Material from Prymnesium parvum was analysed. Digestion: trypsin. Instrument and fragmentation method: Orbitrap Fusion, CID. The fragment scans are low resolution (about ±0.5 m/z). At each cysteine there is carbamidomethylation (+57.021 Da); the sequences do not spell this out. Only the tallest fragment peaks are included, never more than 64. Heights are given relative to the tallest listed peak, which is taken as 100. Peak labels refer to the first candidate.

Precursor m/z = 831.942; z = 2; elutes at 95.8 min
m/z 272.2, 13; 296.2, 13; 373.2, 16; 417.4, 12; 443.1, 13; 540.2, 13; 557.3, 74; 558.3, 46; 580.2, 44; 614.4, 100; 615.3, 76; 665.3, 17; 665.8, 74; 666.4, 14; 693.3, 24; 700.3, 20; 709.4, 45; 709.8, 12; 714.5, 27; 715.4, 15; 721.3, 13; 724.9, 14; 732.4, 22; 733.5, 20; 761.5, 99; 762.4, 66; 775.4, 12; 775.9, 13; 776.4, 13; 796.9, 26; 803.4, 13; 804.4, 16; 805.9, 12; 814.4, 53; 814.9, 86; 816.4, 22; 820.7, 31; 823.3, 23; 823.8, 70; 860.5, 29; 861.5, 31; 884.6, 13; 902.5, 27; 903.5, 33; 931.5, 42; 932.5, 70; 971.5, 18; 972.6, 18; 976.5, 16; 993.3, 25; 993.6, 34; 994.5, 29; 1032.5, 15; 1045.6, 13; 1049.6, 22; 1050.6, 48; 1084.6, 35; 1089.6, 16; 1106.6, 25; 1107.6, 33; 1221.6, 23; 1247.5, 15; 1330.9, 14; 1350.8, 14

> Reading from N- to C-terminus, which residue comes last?
Residue: arginine (R).

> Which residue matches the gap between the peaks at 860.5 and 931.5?
The spacing of 71.0 matches alanine (A), whose residue mass is 71.0.

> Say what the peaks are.
272.2 → y2 +PR
373.2 → y3 +T
557.3 → y5 +PS
614.4 → y6 +G
761.5 → y7 +F
860.5 → y8 +V
931.5 → y9 +A
665.8 → y13^2
709.4 → y14^2 +S
732.4 → b7
803.4 → b8 +A
902.5 → b9 +V
1049.6 → b10 +F
1106.6 → b11 +G
540.2 → y5-NH3
884.6 → b9-H2O
823.8 → p-NH3^2

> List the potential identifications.
VFSPSTIAVFGPSTPR - near certain